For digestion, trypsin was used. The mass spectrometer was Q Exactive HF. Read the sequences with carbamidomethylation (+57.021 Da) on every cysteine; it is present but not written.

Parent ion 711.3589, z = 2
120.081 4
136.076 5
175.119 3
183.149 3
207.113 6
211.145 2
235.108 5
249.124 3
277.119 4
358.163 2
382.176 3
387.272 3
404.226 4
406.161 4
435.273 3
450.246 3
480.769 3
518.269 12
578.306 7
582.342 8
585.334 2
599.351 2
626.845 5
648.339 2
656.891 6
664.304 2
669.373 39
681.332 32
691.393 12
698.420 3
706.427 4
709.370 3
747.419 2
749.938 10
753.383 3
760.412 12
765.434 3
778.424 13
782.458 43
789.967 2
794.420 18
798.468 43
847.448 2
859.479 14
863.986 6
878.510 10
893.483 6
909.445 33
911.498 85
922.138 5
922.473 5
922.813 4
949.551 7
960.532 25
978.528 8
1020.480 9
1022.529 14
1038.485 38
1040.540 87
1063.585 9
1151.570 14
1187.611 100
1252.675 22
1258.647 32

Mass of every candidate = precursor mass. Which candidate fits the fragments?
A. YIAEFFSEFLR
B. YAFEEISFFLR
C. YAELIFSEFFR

B, which is YAFEEISFFLR.

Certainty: near certain, 99%
Ions assigned:
- 175.119: y1
- 435.273: y3
- 582.342: y4
- 669.373: y5
- 782.458: y6
- 911.498: y7
- 1040.540: y8
- 1187.611: y9
- 1258.647: y10
- 235.108: b2
- 382.176: b3
- 765.434: y6-NH3
- 893.483: y7-H2O
- 1022.529: y8-H2O
- 207.113: a2
- 249.124: int. FE-CO
- 277.119: int. FE
- 406.161: int. FEE
- 120.081: immonium F
- 136.076: immonium Y